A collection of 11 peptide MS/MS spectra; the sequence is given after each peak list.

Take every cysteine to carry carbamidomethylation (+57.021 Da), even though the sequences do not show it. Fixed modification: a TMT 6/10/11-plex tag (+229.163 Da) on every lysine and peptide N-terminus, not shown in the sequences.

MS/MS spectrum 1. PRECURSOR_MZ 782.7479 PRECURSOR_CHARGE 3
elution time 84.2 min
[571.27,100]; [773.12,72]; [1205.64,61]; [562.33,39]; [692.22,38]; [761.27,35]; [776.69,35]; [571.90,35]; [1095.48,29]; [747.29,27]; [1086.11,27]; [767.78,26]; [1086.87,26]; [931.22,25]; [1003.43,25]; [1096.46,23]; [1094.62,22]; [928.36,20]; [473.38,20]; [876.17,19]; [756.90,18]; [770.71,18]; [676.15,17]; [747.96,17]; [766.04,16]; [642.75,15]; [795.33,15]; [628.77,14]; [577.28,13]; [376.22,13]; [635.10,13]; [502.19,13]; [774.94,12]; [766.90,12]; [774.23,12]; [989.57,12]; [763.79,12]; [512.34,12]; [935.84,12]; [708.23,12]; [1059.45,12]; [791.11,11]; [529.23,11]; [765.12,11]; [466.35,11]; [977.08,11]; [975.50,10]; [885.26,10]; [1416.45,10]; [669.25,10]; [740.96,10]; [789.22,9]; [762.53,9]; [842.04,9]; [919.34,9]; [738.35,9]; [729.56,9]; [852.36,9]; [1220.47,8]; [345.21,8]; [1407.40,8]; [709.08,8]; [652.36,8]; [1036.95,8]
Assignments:
y4	529.23
y12++	571.27
y13++ +D	628.77
y18++	885.26
b3 +SME	577.28
b4 +V	676.15
b5 +L	789.22
b6 +S	876.17
b7 +I	989.57
b9 +TD	1205.64
b14++	767.78
y6-NH3	708.23
y7-NH3	795.33
y8-NH3	852.36
y12-H2O++	562.33
a5	761.27
precursor-H2O+++	776.69
Proposed peptide: SMEVLSITDAGSGGSPVPTRR (fairly high, 90%)
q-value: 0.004
Neutral mass: 2345.222 Da

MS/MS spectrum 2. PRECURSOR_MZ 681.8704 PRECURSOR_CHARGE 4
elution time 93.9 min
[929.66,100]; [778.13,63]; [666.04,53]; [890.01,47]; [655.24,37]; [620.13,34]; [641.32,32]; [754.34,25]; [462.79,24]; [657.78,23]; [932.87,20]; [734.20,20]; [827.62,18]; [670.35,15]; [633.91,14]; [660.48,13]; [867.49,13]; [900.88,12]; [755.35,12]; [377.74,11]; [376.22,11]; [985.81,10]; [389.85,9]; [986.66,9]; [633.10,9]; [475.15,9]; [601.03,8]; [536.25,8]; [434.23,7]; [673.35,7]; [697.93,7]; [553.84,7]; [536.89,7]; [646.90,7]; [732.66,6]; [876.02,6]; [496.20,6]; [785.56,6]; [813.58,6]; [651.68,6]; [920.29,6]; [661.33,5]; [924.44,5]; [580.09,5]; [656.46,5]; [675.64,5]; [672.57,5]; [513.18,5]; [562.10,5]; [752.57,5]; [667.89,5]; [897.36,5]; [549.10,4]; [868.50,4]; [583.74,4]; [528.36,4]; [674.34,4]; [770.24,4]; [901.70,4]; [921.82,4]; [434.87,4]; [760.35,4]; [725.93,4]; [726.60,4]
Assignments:
y4	549.10
y10++	633.10
y11++ +E	697.93
y12++ +C	778.13
y13++ +V	827.62
y14++ +M[Oxidation]	900.88
y14+++	601.03
y15++ +G	929.66
y15+++	620.13
y16++ +L	985.81
y16+++	657.78
b4	641.32
b5 +L	754.34
b6 +L	867.49
b7 +G	924.44
b10++ +M[Oxidation]VC	666.04
b5 M+1	755.35
b6 M+1	868.50
Proposed peptide: VLAQLLGM[Oxidation]VCEVRPQVHPNYR (high, 99%)
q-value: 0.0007
Neutral mass: 2723.452 Da

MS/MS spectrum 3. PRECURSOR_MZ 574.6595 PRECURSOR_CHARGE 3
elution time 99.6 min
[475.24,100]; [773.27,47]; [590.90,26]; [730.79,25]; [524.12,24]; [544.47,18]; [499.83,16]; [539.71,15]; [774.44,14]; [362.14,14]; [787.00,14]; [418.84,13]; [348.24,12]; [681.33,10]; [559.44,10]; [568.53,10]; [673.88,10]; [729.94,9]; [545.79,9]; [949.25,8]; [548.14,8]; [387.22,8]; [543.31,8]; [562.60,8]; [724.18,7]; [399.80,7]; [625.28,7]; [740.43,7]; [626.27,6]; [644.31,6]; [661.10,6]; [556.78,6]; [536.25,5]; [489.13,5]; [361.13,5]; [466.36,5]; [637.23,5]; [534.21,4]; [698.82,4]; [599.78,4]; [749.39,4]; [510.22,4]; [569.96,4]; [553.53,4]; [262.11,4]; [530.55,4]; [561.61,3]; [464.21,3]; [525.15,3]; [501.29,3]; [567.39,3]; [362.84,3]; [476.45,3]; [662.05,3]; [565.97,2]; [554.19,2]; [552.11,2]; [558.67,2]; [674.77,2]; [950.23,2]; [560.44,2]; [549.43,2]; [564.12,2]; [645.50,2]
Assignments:
y2 +SR	262.11
y3 +V	361.13
y4 +Y	524.12
y5 +L	637.23
y6 +S	724.18
y9 +PGA	949.25
y9++	475.24
y10++ +E	539.71
b4	644.31
b5 +E	773.27
b5++	387.22
b7++ +PG	464.21
b8++ +A	499.83
b9++ +S	543.31
b10++ +L	599.78
b11++ +Y	681.33
b12++ +V	730.79
b10-H2O++	590.90
precursor-H2O+++	568.53
y4 M+1	525.15
b4 M+1	645.50
y9 M+1	950.23
Proposed peptide: TLSLEPGASLYVSR (high, 99%)
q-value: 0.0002
Neutral mass: 1720.957 Da

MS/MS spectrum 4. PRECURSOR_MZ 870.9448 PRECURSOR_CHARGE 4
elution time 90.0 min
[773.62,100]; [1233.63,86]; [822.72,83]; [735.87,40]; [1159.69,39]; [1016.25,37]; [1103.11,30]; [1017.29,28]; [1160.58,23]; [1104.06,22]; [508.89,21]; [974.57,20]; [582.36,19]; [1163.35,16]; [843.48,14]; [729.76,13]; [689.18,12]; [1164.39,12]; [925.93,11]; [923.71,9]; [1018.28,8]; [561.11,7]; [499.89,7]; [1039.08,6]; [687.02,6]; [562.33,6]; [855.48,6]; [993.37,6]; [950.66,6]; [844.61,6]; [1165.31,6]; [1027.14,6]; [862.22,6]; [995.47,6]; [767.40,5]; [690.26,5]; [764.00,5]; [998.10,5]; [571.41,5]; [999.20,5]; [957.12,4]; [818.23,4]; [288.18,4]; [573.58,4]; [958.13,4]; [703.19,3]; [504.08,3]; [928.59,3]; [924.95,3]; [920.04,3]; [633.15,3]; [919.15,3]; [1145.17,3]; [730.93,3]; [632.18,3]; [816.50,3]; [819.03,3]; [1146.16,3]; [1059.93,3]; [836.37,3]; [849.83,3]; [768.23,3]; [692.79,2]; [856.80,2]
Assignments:
y2 +LR	288.18
y4 +TD	504.08
y5 +G	561.11
y6 +A	632.18
y7 +G	689.18
y9 +TE	919.15
y10 +P	1016.25
y10++	508.89
y11 +F	1163.35
y11++	582.36
y13++ +EI	703.19
b9++	729.76
b11++ +NL	843.48
b12++ +C	923.71
b15++ +TEE	1103.11
b16++ +I	1159.69
b17++ +F	1233.63
y7 M+1	690.26
y10 M+1	1017.29
y11 M+1	1164.39
Proposed peptide: DLLNKVDSDNLCTEEIFPTEGAGTDLR (high, 99%)
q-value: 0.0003
Neutral mass: 3479.750 Da

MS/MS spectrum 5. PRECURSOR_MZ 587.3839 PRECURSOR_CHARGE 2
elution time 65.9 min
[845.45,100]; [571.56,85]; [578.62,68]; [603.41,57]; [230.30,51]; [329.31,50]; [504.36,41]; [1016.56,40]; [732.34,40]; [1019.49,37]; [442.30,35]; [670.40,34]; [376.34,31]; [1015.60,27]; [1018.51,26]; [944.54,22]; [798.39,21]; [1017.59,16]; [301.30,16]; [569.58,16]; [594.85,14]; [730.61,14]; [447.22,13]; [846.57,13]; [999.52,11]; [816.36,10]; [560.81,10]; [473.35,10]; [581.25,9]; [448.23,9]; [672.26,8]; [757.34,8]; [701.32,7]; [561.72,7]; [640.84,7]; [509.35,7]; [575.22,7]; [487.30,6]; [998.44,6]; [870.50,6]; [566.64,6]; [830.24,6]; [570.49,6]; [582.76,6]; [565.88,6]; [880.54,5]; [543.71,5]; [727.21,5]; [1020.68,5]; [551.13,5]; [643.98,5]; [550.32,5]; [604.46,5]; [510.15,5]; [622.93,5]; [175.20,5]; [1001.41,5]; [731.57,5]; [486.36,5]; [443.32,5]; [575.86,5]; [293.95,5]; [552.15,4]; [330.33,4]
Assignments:
y1 +K	376.34
y2 +A	447.22
y3 +G	504.36
y5 +LD	732.34
y6 +I	845.45
b1 +V	329.31
b2 +I	442.30
b4 +LD	670.40
b6 +GA	798.39
y3-H2O	486.36
y3-NH3	487.30
a1	301.30
precursor-H2O++	578.62
b2 M+1	443.32
y6 M+1	846.57
Proposed peptide: VILDGAK (fairly high, 90%)
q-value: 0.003
Neutral mass: 1172.753 Da

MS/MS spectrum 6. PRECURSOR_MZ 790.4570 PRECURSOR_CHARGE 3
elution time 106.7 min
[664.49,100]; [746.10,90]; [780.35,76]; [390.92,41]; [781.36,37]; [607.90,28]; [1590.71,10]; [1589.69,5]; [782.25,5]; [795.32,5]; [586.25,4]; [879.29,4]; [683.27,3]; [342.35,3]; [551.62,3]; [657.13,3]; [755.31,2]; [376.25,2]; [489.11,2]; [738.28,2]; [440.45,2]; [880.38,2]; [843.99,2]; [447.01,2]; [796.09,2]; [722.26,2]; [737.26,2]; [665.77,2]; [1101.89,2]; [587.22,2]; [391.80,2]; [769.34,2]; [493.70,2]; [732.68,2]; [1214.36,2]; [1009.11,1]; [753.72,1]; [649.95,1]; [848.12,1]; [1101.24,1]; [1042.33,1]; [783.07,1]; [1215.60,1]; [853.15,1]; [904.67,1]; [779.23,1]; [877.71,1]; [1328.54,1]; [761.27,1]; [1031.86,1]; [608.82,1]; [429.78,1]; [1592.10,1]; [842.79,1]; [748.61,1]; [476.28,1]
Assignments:
y1 +K	376.25
y2 +L	489.11
y3 +P	586.25
y4 +P	683.27
y4++	342.35
y5 +P	780.35
y5++	390.92
y6 +V	879.29
b4	657.13
b8++	551.62
b9++ +L	607.90
b10++ +L	664.49
b11++ +Y	746.10
b12 +V	1589.69
b12++	795.32
y3 M+1	587.22
y5 M+1	781.36
y6 M+1	880.38
Proposed peptide: GCPLSLEDLLYVPPPLK (high, 99%)
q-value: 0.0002
Neutral mass: 2368.349 Da

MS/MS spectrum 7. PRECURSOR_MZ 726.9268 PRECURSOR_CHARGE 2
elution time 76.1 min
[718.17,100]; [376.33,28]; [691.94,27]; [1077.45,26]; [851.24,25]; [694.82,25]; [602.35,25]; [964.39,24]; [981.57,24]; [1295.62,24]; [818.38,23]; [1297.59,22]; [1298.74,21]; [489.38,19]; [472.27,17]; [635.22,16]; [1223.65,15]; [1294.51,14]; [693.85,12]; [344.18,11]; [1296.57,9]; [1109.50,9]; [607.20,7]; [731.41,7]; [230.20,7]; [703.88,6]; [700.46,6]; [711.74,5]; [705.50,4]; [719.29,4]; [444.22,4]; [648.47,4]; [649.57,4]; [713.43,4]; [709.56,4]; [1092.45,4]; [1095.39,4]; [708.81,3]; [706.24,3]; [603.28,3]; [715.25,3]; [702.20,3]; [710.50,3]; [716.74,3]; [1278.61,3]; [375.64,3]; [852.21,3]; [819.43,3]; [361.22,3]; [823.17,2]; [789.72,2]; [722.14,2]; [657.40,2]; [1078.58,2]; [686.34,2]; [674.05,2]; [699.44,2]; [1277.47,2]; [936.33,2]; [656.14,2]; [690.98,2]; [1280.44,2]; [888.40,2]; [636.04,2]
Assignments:
y1 +K	376.33
y2 +L	489.38
y3 +L	602.35
y4 +E	731.41
y5 +S	818.38
y6 +Y	981.57
y7 +Q	1109.50
b1 +N	344.18
b2 +Q	472.27
b3 +Y	635.22
b4 +S	722.14
b5 +E	851.24
b6 +L	964.39
b7 +L	1077.45
y4-H2O	713.43
y7-NH3	1092.45
a2	444.22
a3	607.20
precursor-H2O++	718.17
y3 M+1	603.28
b3 M+1	636.04
y5 M+1	819.43
b5 M+1	852.21
b7 M+1	1078.58
Proposed peptide: NQYSELLK (high, 99%)
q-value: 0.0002
Neutral mass: 1451.839 Da

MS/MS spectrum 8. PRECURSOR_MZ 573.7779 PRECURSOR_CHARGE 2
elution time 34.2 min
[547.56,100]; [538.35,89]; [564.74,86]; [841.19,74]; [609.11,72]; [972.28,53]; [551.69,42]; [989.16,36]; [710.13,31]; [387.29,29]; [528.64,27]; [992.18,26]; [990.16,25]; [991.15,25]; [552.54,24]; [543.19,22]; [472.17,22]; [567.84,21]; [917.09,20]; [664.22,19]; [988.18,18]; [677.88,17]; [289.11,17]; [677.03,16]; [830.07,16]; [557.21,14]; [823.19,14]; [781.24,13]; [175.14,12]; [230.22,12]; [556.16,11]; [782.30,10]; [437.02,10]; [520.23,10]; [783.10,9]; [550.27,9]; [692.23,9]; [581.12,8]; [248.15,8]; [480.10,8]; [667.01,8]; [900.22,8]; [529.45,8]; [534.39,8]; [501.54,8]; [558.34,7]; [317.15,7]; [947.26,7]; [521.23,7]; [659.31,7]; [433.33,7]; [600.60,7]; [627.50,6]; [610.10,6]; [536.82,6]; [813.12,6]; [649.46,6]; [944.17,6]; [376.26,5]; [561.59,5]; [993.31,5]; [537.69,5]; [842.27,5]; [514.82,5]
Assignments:
y3 +MMR	437.02
y5 +ET	667.01
y6 +Y	830.07
b1 +S	317.15
b2 +Y	480.10
b3 +E	609.11
b4 +T	710.13
b5 +M	841.19
b6 +M	972.28
y6-NH3	813.12
b4-H2O	692.23
b5-H2O	823.19
a1	289.11
a3	581.12
precursor-H2O++	564.74
b3 M+1	610.10
b5 M+1	842.27
Proposed peptide: SYETMMR (high, 99%)
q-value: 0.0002
Neutral mass: 1145.541 Da

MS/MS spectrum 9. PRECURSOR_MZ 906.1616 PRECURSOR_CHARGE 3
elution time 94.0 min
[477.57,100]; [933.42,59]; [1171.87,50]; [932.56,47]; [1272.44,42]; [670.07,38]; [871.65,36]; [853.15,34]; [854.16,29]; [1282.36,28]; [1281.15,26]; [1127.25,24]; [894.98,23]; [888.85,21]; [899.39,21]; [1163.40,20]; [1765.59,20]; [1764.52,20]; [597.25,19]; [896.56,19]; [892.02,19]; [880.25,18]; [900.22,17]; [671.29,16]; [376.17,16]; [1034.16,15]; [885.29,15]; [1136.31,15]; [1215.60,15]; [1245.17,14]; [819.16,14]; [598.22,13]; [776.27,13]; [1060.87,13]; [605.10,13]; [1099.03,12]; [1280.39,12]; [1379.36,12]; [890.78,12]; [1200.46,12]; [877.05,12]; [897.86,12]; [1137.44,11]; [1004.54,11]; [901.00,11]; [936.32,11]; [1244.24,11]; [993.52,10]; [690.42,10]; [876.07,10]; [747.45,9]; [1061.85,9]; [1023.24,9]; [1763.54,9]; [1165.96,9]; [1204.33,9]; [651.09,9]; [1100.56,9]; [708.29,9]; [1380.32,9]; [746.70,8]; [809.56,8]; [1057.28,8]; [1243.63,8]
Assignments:
y5	597.25
y8++ +SRL	477.57
y13++	670.07
y17++	876.07
y18++ +L	932.56
b5	853.15
b18++	1060.87
b20++ +PL	1165.96
b21++ +V	1215.60
Proposed peptide: YEESDLGLLEGGVGDSRLPLVLR (fairly high, 90%)
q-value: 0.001
Neutral mass: 2715.463 Da

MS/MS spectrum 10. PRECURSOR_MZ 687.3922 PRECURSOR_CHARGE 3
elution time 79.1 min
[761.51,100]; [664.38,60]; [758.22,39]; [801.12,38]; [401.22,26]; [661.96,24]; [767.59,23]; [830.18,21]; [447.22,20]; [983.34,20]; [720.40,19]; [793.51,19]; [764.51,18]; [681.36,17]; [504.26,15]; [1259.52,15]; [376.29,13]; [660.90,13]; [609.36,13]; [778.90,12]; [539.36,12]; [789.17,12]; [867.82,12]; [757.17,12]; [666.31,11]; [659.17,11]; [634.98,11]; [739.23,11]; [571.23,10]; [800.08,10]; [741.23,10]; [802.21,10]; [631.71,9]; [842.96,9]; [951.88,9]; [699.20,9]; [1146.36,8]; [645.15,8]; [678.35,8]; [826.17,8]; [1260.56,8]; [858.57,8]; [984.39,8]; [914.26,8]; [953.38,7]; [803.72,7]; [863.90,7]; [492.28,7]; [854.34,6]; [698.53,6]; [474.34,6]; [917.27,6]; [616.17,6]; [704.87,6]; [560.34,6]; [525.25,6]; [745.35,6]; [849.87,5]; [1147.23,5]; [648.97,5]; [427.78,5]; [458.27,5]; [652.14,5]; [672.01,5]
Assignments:
y1 +K	376.29
y2 +Q	504.26
y3 +C	664.38
y4 +H	801.12
y4++	401.22
y5 +L	914.26
y6++ +Y	539.36
y10++	745.35
y12++ +II	858.57
b2 +DI	458.27
b3 +I	571.23
b5 +LG	741.23
b6 +L	854.34
b6++	427.78
b7 +E	983.34
b7++	492.28
b8 +Y	1146.36
b9 +L	1259.52
b10++ +H	699.20
b11++ +C	778.90
b12++ +Q	842.96
b4-H2O	666.31
precursor-H2O+++	681.36
y4 M+1	802.21
b7 M+1	984.39
b8 M+1	1147.23
b9 M+1	1260.56
Proposed peptide: DIILGLEYLHCQK (high, 99%)
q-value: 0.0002
Neutral mass: 2059.155 Da

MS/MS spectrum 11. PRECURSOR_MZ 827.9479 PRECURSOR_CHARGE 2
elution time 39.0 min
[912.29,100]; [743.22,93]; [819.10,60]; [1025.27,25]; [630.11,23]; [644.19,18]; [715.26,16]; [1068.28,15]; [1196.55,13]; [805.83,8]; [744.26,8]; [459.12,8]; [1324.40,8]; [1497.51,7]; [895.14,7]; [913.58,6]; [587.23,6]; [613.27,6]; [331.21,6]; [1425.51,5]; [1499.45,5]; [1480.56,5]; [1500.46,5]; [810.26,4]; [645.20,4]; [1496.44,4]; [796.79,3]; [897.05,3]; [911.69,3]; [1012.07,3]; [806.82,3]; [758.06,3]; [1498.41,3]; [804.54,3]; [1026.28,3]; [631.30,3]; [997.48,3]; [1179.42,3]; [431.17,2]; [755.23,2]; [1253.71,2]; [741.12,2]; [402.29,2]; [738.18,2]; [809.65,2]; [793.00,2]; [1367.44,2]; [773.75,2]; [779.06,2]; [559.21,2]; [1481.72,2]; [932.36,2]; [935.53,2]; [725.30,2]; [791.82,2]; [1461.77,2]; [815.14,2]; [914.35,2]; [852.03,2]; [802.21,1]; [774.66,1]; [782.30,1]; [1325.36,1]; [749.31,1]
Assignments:
y3 +NLR	402.29
y5 +PM	630.11
y6 +Q	758.06
y8 +PG	912.29
y10 +GV	1068.28
y11 +Q	1196.55
y12 +Q	1324.40
b1 +T	331.21
b2 +Q	459.12
b3 +Q	587.23
b4 +G	644.19
b5 +V	743.22
b8 +PGQ	1025.27
b10 +PM	1253.71
b12 +NL	1480.56
y5-NH3	613.27
y6-NH3	741.12
y8-NH3	895.14
y11-NH3	1179.42
a2	431.17
a5	715.26
a8	997.48
precursor-H2O++	819.10
y5 M+1	631.30
b4 M+1	645.20
b5 M+1	744.26
b8 M+1	1026.28
y12 M+1	1325.36
b12 M+1	1481.72
Proposed peptide: TQQGVPGQPMNLR (high, 99%)
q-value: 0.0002
Neutral mass: 1653.881 Da

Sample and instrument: The sample was taken from Mus musculus. Enzyme: trypsin. Tandem mass spectra were obtained by CID. The fragment scans are low resolution (about ±0.5 m/z).